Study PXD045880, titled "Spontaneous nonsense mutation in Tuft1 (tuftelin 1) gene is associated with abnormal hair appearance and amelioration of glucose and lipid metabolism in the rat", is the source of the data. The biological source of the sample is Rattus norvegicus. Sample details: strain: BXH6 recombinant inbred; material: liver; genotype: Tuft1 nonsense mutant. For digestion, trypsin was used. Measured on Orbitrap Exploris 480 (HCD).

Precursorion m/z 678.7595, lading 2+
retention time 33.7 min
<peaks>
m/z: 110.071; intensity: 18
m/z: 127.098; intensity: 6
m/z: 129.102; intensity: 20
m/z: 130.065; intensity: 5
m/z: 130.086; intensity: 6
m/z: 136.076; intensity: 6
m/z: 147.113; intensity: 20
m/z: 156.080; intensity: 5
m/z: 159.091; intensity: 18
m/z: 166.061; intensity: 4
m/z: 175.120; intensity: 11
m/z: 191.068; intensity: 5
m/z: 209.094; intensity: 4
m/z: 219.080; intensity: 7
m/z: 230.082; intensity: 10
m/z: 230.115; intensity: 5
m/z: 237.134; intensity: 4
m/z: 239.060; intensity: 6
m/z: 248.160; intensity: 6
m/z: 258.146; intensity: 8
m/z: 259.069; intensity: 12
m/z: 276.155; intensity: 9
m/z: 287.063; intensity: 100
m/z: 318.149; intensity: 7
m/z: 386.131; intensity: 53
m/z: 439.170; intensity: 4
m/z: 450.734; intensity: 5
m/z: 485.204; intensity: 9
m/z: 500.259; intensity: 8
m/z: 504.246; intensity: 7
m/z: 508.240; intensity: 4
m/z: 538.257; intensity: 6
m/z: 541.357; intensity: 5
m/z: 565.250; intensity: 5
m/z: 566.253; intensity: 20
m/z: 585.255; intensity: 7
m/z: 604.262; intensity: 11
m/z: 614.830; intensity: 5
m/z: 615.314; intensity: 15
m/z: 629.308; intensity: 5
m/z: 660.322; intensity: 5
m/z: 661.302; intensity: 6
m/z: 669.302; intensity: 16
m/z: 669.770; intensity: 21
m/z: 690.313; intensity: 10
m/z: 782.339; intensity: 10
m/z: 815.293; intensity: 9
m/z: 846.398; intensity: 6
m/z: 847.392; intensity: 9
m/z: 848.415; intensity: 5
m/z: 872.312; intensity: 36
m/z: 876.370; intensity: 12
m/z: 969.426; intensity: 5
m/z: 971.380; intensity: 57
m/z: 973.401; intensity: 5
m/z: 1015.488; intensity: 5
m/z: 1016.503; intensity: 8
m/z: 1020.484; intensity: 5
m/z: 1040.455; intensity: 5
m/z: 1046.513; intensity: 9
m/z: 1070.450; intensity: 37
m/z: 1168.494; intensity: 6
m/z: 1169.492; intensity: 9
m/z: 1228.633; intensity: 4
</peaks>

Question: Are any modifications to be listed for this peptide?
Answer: Yes. The peptide carries the following: methylthio (MMTS) blocking on C1 and methylthio (MMTS) blocking on C7.

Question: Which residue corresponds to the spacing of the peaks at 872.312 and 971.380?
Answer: The observed gap, 99.068, agrees with the residue mass of valine (V), 99.068.

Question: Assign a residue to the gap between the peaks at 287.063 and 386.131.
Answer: The spacing comes out at 99.068. That corresponds to valine (V), residue mass 99.068.

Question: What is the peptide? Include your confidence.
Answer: C(mmts)HVVGTC(mmts)SSDEK (99%)

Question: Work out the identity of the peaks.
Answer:
imm H	110.071
y1-H2O	129.102
y1-NH3	130.086
y1	147.113
HV internal	237.134
y2-H2O	258.146
a2	259.069
y2	276.155
b2	287.063
b3	386.131
b4	485.204
y5	565.250
y11++	604.262
y7	815.293
y8	872.312
y9	971.380
y10	1070.450

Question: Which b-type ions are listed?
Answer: b2, b3 and b4.

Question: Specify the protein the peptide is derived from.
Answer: 15-oxoprostaglandin 13-reductase (Ptgr3, D4A264), residues 198 to 209.

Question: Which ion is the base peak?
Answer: Identity of m/z 287.063: b2 - the first 2 residues (CH), charge 1+.

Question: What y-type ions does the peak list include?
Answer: y1, y2, y5, y7, y8, y9, y10 and y11.